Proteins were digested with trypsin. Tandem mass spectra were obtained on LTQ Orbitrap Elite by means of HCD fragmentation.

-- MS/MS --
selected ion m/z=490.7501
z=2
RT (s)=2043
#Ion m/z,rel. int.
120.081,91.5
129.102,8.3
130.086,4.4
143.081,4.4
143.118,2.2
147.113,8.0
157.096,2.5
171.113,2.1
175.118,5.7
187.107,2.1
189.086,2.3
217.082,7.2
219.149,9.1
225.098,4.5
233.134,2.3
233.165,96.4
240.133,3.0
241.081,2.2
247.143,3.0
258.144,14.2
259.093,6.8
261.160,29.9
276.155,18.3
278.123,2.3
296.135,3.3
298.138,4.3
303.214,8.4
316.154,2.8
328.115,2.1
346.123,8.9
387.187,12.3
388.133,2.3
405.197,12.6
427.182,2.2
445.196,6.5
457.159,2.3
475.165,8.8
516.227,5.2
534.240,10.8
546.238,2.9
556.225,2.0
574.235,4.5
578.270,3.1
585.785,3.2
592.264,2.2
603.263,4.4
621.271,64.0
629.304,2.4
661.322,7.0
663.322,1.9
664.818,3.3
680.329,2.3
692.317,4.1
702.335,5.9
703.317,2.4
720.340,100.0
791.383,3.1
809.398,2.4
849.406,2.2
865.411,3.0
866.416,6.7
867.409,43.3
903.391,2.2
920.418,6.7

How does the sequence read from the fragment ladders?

The precursor ion at m/z 490.7501 carries charge 2+, so its neutral mass is 979.486 Da.

The y-ion series, read from the C-terminus, with a start of 19.018 (water plus a proton):
y1 147.113: +128.095 = K
y2 276.155: +129.042 = E
y3 405.197: +129.042 = E
y4 534.240: +129.043 = E
y5 621.271: +87.031 = S
y6 720.340: +99.069 = V
y7 867.409: +147.069 = F
Step from the final y ion to the whole peptide (MH+): 113.08 = L/I

Peptide matched to the spectrum: LFVSEEEK, computed mass 979.486 Da. The steps do not tell L from I, so the letters chosen there are not shown by the ladders.

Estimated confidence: 99%
Explained peaks: y1 (147.113), y2 (276.155), y3 (405.197), y4 (534.240), y5 (621.271), y6 (720.340), y7 (867.409), b2 (261.160), y1-H2O (129.102), y1-NH3 (130.086), y2-H2O (258.144), y3-H2O (387.187), y4-H2O (516.227), y5-H2O (603.263), y6-H2O (702.335), y6-NH3 (703.317), a2 (233.165), internal VS (187.107), internal SE-CO (189.086), internal SE (217.082), internal FV-CO (219.149), internal EE-H2O (241.081), internal FV (247.143), internal EE (259.093), internal SEE-H2O (328.115), internal SEE (346.123), internal EEE (388.133), internal SEEE (475.165), imm F (120.081)